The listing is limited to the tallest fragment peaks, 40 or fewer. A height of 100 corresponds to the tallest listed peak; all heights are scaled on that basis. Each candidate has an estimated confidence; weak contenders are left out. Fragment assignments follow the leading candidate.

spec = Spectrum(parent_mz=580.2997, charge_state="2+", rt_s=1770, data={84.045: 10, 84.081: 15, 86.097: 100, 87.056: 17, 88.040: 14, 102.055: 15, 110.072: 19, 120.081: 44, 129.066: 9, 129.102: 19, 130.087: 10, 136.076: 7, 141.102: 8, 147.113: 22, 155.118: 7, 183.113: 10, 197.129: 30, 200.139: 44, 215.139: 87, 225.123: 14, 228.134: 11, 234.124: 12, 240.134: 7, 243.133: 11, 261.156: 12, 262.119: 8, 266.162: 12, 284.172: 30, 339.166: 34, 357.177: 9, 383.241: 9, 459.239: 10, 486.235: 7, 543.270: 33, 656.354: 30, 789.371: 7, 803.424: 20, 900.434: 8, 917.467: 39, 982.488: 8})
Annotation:
mz,ion
147.11,y1
284.17,y2
383.24,y3
543.27,y4
656.35,y5
803.42,y6
917.47,y7
459.24,y7++
243.13,b2
357.18,b3
129.10,y1-H2O
130.09,y1-NH3
266.16,y2-H2O
900.43,y7-NH3
225.12,b2-H2O
339.17,b3-H2O
486.24,b4-H2O
102.06,a1
215.14,a2
200.14,int. IN-CO
228.13,int. IN
234.12,int. NF-CO
262.12,int. NF
84.05,imm(E-H2O)
84.08,imm(K-NH3)
86.10,imm(L/I)
87.06,imm(N)
110.07,imm(H)
120.08,imm(F)
Candidate peptides:
#1 EINFLC[+57.0215]VHK - high, 99%
PTMs: carbamidomethylation on C6; Formula: C52H82N14O14S; Calculated monoisotopic mass: 1158.5856 Da; Error: -0.6 ppm; Bonds covered: 7 of 8

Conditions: The origin of the sample is Homo sapiens. The fragments were produced by HCD.